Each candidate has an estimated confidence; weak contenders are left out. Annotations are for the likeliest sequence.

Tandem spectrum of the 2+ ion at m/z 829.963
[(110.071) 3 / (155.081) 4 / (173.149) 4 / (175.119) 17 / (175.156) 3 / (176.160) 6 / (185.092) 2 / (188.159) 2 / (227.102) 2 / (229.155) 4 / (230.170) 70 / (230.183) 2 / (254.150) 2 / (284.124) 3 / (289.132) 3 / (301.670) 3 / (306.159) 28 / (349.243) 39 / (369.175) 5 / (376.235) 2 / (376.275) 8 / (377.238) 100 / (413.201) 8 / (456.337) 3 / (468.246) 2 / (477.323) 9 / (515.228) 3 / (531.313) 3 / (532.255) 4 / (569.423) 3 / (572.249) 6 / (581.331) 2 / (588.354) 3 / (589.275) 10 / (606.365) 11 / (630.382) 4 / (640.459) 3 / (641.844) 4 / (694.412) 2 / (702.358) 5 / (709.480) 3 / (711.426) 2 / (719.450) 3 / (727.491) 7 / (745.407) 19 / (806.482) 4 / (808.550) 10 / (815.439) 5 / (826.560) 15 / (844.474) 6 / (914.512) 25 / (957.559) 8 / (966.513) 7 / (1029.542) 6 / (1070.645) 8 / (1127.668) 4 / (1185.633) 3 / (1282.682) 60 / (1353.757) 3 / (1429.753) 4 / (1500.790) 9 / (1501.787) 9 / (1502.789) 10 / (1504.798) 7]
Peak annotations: 175.119 = y1 +R; 306.159 = y2 +M; 532.255 = y4 +PE; 589.275 = y5 +G; 702.358 = y6 +L; 815.439 = y7 +L; 914.512 = y8 +V; 1029.542 = y9 +D; 1185.633 = y11 +GV; 1282.682 = y12 +P; 641.844 = y12²⁺; 377.238 = b1 +[TMT6plex]-F; 531.313 = b3 +PG; 630.382 = b4 +V; 745.407 = b5 +D; 844.474 = b6 +V; 957.559 = b7 +L; 1070.645 = b8 +L; 1127.668 = b9 +G; 1353.757 = b11 +PE; 289.132 = y2-NH3; 515.228 = y4-NH3; 572.249 = y5-NH3; 349.243 = a1; 155.081 = internal PG; 227.102 = internal PE; 254.150 = internal PGV; 284.124 = internal GPE; 369.175 = internal PGVD; 468.246 = internal PGVDV; 581.331 = internal PGVDVL; 230.170 = tag ion
Candidate: [TMT6plex]-FPGVDVLLGPEMR
Match probability: 99%
Also possible: none close
Molecular formula: C73[13C]4H124N17[15N]O20S
Calculated mass: 1657.9065 Da
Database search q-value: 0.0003
Protein: Carbamoyl phosphate synthase large chain (carB, A0ABX6NID7)
Protein positions: 918-930
Species: Oceanidesulfovibrio marinus

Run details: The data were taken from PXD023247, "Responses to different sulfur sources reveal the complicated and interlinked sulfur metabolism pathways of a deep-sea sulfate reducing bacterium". Organism of origin: Oceanidesulfovibrio marinus. Conditions of this sample: run type: fraction series; strain: CS1; material: cells. Proteins were proteolysed with trypsin. Which instrument and fragmentation? Q Exactive Plus and HCD.